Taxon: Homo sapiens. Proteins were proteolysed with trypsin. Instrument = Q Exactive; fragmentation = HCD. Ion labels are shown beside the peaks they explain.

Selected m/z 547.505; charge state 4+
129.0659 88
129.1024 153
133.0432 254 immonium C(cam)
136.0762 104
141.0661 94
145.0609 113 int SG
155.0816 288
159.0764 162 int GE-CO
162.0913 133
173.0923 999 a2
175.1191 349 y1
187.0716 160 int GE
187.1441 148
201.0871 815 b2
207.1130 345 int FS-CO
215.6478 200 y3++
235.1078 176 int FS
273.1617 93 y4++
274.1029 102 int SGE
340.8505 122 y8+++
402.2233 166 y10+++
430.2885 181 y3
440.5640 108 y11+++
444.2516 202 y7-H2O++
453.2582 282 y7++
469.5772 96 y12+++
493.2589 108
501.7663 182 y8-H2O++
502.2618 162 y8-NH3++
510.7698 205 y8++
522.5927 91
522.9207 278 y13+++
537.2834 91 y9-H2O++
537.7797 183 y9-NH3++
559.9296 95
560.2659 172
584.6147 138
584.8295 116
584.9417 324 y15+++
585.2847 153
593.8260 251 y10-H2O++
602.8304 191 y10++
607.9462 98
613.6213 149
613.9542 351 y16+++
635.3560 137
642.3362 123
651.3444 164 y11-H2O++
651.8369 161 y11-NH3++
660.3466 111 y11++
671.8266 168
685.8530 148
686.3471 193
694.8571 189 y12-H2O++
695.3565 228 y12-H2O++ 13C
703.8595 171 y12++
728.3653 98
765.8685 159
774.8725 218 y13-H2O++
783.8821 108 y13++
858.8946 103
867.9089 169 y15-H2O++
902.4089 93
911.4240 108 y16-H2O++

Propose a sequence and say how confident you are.
AEFSGEC[Carbamidomethyl]SN[Deamidated]LADRGFDRVR - confident

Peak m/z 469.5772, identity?
m/z 469.5772 = y12+++; the last 12 residues (SNLADRGFDRVR), charge 3+.

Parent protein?
Beta-crystallin B1 (CRYBB1, P53674), residues 74 to 92.

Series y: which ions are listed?
y1, y3, y4, y7, y8, y10, y11, y12, y13, y15 and y16.